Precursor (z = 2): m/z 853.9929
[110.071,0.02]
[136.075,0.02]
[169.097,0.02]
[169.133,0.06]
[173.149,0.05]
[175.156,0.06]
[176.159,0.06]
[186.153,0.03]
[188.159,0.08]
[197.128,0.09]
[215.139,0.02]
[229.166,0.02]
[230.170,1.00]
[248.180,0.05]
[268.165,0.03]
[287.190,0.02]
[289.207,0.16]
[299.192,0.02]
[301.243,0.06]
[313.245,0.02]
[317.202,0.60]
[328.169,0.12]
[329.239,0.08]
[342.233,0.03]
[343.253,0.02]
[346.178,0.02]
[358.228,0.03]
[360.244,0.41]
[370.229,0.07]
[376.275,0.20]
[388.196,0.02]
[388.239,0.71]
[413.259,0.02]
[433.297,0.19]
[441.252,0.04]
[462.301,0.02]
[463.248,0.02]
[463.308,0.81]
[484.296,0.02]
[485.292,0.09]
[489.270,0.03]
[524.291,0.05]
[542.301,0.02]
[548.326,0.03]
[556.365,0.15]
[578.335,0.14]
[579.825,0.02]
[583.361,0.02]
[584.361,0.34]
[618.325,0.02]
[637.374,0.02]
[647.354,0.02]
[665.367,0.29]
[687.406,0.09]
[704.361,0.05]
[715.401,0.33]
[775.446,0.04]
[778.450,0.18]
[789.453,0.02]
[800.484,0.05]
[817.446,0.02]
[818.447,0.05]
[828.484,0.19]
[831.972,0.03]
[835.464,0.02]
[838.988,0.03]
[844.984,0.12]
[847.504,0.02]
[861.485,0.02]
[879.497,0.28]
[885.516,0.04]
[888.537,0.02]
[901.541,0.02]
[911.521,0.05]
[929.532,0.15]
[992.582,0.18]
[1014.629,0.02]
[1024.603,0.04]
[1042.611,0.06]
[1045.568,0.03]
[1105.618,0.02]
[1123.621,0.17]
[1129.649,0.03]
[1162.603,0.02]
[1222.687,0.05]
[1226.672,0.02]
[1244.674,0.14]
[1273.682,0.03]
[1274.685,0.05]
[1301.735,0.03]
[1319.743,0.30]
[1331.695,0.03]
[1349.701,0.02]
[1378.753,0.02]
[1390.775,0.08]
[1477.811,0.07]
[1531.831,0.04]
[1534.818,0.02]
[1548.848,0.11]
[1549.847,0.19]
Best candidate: (tmt)-SAPVMLTLSDSK(tmt) (99%)
Molecular formula: C69[13C]8H133N15[15N]2O23S
Calculated mass: 1705.9690 Da
Precursor error: +1.3 ppm
Share of listed intensity explained: 79%
Bond coverage: 11 of 11
Fragment matches:
169.097 int. AP
169.133 int. PV-28
197.128 int. PV
215.139 int. LT
230.170 intact tag
268.165 int. APV
289.207 a1
317.202 b1
328.169 int. PVM
346.178 int. MLT
360.244 a2
370.229 b2-18
376.275 y1
388.239 b2
441.252 int. PVML
463.308 y2
485.292 b3
542.301 int. PVMLT
556.365 a4
578.335 y3
584.361 b4
647.354 y4-18
665.367 y4
687.406 a5
715.401 b5
778.450 y5
800.484 a6
828.484 b6
844.984 precursor-18^2+
861.485 y6-18
879.497 y6
901.541 a7
911.521 b7-18
929.532 b7
992.582 y7
1024.603 b8-18
1042.611 b8
1105.618 y8-18
1123.621 y8
1129.649 b9
1222.687 y9
1226.672 b10-18
1244.674 b10
1301.735 y10-18
1319.743 y10
1331.695 b11
1390.775 y11

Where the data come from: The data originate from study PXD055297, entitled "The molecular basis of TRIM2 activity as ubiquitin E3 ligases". Organisms in this study: Homo sapiens and Mus musculus. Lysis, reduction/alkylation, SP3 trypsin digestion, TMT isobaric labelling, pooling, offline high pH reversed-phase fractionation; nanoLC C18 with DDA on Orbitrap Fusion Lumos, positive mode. Sample conditions: method: TMT isobaric labelling, high pH reversed-phase fractionation, nanoLC-MS/MS DDA; fraction: fraction 3. For digestion, trypsin was used. Ions fragmented via HCD.